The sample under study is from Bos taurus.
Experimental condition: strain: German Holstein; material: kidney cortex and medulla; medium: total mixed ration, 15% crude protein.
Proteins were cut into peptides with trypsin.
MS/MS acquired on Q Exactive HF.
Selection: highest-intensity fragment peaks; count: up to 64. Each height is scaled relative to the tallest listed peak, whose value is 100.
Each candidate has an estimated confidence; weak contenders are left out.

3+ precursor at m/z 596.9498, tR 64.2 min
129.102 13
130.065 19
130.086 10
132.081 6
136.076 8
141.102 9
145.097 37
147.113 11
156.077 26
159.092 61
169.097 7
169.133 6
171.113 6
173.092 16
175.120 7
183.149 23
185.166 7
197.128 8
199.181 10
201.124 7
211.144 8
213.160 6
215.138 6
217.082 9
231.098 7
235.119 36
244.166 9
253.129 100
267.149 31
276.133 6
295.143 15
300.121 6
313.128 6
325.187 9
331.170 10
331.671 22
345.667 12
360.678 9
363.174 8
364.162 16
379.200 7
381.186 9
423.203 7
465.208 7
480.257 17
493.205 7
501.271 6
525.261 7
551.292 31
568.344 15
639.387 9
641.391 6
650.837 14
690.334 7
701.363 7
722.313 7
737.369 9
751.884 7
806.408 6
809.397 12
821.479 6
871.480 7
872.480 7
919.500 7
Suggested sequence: FFQSETPAGSWAVQPH
Est. probability: 0.99
Mods: none | Error: +0.5 ppm | Bond coverage: 9 of 15 | Protein: Xaa-Arg dipeptidase (PM20D2, G3X6X9) | Location: 65-80 | Observed mass: 1787.828 Da | Cleavage: one end was not made by the enzyme | Stretches of unproven order: S4-T6, P7-S10
Assigned peaks:
| m/z | ion |
|---|---|
| 253.129 | y2 |
| 159.092 | Imm-W |
| 235.119 | y2-H2O |
| 267.149 | a2 |
| 551.292 | y5 |
| 156.077 | y1 |
| 480.257 | y4 |
| 364.162 | y3-NH3 |
| 295.143 | b2 |
| 381.186 | y3 |
| 737.369 | y6 |
| 325.187 | int VQP |
| 141.102 | int PA-CO |
| 360.678 | y6-NH3++ |
| 217.082 | int SE |
| 363.174 | y3-H2O |
| 423.203 | b3 |
| 169.097 | int PA |
| 722.313 | b6-H2O |
| 525.261 | y10++ |
| 231.098 | int ET |
| 493.205 | b4-NH3 |
| 276.133 | int FQ |
| 171.113 | int AV |